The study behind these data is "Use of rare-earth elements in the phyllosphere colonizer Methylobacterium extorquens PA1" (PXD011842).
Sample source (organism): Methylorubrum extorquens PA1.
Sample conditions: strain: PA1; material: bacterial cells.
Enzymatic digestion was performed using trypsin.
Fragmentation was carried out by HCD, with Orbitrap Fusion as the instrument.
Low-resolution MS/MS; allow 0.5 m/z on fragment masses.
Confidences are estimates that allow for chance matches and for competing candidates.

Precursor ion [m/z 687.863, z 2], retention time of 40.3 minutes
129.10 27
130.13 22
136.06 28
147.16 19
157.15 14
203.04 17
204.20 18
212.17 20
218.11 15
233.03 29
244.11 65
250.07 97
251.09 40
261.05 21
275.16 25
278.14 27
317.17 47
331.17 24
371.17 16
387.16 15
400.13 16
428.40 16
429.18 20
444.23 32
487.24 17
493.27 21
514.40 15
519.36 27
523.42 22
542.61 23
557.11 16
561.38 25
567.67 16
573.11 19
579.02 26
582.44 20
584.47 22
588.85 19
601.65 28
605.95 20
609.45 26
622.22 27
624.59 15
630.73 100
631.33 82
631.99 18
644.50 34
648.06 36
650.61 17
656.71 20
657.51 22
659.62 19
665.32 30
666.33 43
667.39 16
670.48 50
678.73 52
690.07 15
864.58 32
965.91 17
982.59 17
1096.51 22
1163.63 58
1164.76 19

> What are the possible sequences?
1. GGPPTTPWHSLPK (0.98)

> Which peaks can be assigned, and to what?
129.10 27 y1-H2O
130.13 22 unknown
136.06 28 unknown
147.16 19 y1
157.15 14 unknown
203.04 17 unknown
204.20 18 unknown
212.17 20 b3
218.11 15 unknown
233.03 29 unknown
244.11 65 y2
250.07 97 unknown
251.09 40 unknown
261.05 21 unknown
275.16 25 unknown
278.14 27 unknown
317.17 47 unknown
331.17 24 unknown
371.17 16 unknown
387.16 15 unknown
400.13 16 unknown
428.40 16 unknown
429.18 20 unknown
444.23 32 y4
487.24 17 unknown
493.27 21 b6-H2O
514.40 15 unknown
519.36 27 unknown
523.42 22 unknown
542.61 23 unknown
557.11 16 unknown
561.38 25 unknown
567.67 16 unknown
573.11 19 unknown
579.02 26 unknown
582.44 20 y10^2+
584.47 22 unknown
588.85 19 unknown
601.65 28 unknown
605.95 20 unknown
609.45 26 unknown
622.22 27 unknown
624.59 15 unknown
630.73 100 y11^2+
631.33 82 unknown
631.99 18 unknown
644.50 34 unknown
648.06 36 unknown
650.61 17 unknown
656.71 20 unknown
657.51 22 unknown
659.62 19 y12^2+
665.32 30 unknown
666.33 43 unknown
667.39 16 unknown
670.48 50 unknown
678.73 52 precursor-H2O^2+
690.07 15 unknown
864.58 32 y7
965.91 17 unknown
982.59 17 unknown
1096.51 22 unknown
1163.63 58 y10
1164.76 19 y10 M+1

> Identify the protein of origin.
Adenine deaminase (ade, A0AAX3WAQ3), residues 261 to 273.

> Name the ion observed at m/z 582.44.
What appears at m/z 582.44 is y10^2+, namely the last 10 residues (PTTPWHSLPK), charge 2+.

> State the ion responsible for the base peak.
The ion y11^2+ gives the peak at m/z 630.73; it corresponds to the last 11 residues (PPTTPWHSLPK), charge 2+.

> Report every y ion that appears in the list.
y1, y2, y4, y7, y10, y11 and y12.